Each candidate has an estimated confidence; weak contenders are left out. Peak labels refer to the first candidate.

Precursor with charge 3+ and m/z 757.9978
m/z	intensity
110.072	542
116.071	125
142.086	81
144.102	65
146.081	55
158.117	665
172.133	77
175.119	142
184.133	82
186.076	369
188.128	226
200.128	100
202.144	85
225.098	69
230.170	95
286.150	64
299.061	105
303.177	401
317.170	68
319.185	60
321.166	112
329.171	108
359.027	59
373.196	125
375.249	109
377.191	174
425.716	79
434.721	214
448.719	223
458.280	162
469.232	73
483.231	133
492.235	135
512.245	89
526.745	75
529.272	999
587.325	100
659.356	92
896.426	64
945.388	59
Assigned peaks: y1+ +R = 175.119; y2+ +Q = 303.177; y4+ +PE = 529.272; y8+ = 945.388; b1+ +[TMT6plex]-K[Succinyl] = 458.280; b2+ +E = 587.325; b5+ +GDH = 896.426; b5++ = 448.719; b6++ +S = 492.235; y2-NH3+ = 286.150; y4-NH3+ = 512.245; b6-H2O++ = 483.231; b7-H2O++ = 526.745; internal-HS = 225.098; imm. H = 110.072; tag ion = 230.170
Sequences that fit:
1. [TMT6plex]-K[Succinyl]EGDHSSQEGDEDPEQR	90%
PTMs: a TMT 6/10/11-plex tag on the N-terminus and succinylation on K1
Formula: C87[13C]4H139N26[15N]O41
Calculated monoisotopic mass: 2270.9726 Da
Protein: Histidine-rich calcium-binding protein (Hrc, Q9WVE4)
Location: 522-538
Stretches of unproven order: G3-H5, S7-E9, G10-D13, P14-E15

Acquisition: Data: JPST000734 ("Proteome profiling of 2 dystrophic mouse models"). The analysed material came from Mus musculus. The sample: strain: C57BL/6 background; material: tibialis anterior muscle; health: mixed: healthy and Duchenne muscular dystrophy models; time: 16 weeks of age; multiplexed genotypes: wild type, mdx, mdx52 (3 mice each); fraction: IEF fraction 07. Protein digestion was performed with trypsin. The measurements used Q Exactive as the mass spectrometer and HCD for fragmentation.